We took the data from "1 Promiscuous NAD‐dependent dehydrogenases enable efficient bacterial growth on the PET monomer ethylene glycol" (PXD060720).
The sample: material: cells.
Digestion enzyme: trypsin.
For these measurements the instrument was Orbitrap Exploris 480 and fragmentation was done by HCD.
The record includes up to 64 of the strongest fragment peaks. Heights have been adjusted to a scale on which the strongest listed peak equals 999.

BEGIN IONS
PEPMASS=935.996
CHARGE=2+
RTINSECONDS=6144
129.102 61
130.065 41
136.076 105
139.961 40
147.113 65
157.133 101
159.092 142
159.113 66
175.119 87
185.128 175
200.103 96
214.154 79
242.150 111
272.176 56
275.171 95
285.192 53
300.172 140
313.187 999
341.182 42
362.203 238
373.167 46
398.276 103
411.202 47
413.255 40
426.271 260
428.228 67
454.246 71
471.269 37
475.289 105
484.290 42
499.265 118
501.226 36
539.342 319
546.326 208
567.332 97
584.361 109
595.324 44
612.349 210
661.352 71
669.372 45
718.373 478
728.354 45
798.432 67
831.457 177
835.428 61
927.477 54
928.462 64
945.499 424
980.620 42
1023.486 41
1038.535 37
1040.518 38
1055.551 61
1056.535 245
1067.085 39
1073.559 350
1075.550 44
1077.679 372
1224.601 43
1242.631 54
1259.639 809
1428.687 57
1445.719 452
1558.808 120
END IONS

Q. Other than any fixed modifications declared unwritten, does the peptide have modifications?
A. Negative.

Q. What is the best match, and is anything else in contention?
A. LAQLWWQNIGDALSGAK - 99%

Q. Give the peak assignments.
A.
147.11: y1
275.17: y3
362.20: y4
475.29: y5
546.33: y6
661.35: y7
718.37: y8
831.46: y9
945.50: y10
1073.56: y11
1259.64: y12
1445.72: y13
1558.81: y14
185.13: b2
313.19: b3
426.27: b4
612.35: b5
798.43: b6
129.10: y1-18
1055.55: y11-18
1056.54: y11-17
1428.69: y13-17
835.43: y15-17(2+)
595.32: b5-17
157.13: a2
285.19: a3
398.28: a4
927.48: precursor-17(2+)
200.10: internal AQ
214.15: internal QL-28
242.15: internal QL
272.18: internal LW-28
300.17: internal LW
373.17: internal WW
428.23: internal QLW
499.27: internal AQLW
501.23: internal WWQ
159.09: imm W

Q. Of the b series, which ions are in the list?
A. b2, b3, b4, b5 and b6.

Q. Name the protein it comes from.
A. Carbohydrate ABC transporter substrate-binding protein, CUT1 family (Pden_4387, A1BAA7), residues 484 to 500.

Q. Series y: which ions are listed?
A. y1, y3, y4, y5, y6, y7, y8, y9, y10, y11, y12, y13 and y14.